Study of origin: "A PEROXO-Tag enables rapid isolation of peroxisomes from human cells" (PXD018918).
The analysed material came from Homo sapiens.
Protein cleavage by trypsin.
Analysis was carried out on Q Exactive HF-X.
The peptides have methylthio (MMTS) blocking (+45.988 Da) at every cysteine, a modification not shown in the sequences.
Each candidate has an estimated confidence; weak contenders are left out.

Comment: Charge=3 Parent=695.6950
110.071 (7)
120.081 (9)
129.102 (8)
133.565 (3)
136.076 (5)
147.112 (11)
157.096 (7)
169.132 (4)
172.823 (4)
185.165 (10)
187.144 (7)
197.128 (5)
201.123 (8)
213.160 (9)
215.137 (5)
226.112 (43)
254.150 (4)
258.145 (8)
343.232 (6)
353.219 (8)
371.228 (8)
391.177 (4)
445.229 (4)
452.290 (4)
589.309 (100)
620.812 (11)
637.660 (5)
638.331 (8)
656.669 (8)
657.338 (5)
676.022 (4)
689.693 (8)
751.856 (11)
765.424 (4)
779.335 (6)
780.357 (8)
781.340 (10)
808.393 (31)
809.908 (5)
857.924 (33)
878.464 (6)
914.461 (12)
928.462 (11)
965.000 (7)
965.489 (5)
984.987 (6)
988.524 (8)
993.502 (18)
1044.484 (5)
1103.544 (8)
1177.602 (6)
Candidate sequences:
- VGTLVLCLHDSADALLEAAK | near certain
PTMs: only the fixed ones | Monoisotopic mass: 2084.0646 Da | Share of listed intensity explained: 49% | Protein match: Ceramide synthase 6 (CERS6, Q6ZMG9) | Species: Homo sapiens | Order not fixed by the main ion series: C7-L8, S11-A19
What each peak is: Imm-H = 110.07; a_2 = 129.10; y_1 = 147.11; b_2 = 157.10; internal LV-CO = 185.17; internal TL-CO = 187.14; internal TL-H2O = 197.13; y_2-NH3 = 201.12; internal LV = 213.16; internal TL = 215.14; b_3 = 258.15; a_4 = 343.23; b_4-H2O = 353.22; b_4 = 371.23; b_5-H2O = 452.29; y_12++ = 620.81; parent-H2O+++ = 689.69; y_14++ = 751.86; y_15++ = 808.39; y_16++ = 857.92; y_17++ = 914.46; y_18++ = 965.00; y_19-NH3++ = 984.99; y_10 = 988.52; y_19++ = 993.50; y_11 = 1103.54